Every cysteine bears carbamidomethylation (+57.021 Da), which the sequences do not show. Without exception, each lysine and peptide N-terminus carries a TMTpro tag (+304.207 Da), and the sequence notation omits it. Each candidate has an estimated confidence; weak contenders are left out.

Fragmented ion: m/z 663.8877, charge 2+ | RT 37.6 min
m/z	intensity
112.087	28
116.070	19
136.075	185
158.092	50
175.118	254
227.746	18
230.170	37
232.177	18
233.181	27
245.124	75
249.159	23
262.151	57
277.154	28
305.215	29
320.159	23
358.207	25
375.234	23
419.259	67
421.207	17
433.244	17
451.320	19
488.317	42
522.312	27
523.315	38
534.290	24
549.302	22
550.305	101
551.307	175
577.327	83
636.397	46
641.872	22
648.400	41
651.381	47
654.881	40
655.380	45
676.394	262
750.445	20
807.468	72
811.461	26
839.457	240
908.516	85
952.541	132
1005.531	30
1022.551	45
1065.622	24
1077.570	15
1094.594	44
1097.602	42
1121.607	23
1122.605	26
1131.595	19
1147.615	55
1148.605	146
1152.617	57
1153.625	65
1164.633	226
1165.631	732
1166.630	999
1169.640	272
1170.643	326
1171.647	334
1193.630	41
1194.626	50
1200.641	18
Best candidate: NTGVYLISR, 99%
Modified residues: only the fixed ones; Chemical formula: C53[13C]7H100N14[15N]2O17; Precursor mass error: -1.5 ppm; Backbone bonds with an ion: 8 of 8; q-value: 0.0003; From protein: 2-hydroxyacylsphingosine 1-beta-galactosyltransferase (UGT8, Q16880); Organism: Homo sapiens; Residues the ladder does not order: none
Interpreted peaks: b4 676.39, y1 175.12, b5 839.46, Imm-Y 136.08, b6 952.54, y8 908.52, b3 577.33, y2-NH3 245.12, y7 807.47, b1 419.26, y2 262.15, y1-NH3 158.09, y5 651.38, p-NH3++ 655.38, y4 488.32, a4 648.40, p-H2O++ 654.88, whole tag 305.22, Imm-R-NH3 112.09, a5 811.46, y3-NH3 358.21, b7 1065.62, y3 375.23, internal GVY 320.16, y6 750.45, internal GVYL 433.24, internal TGVY 421.21

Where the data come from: The sample derives from Homo sapiens. Recorded for this sample: material: cells. Proteolysis was carried out with trypsin. Note that fragmentation was by HCD.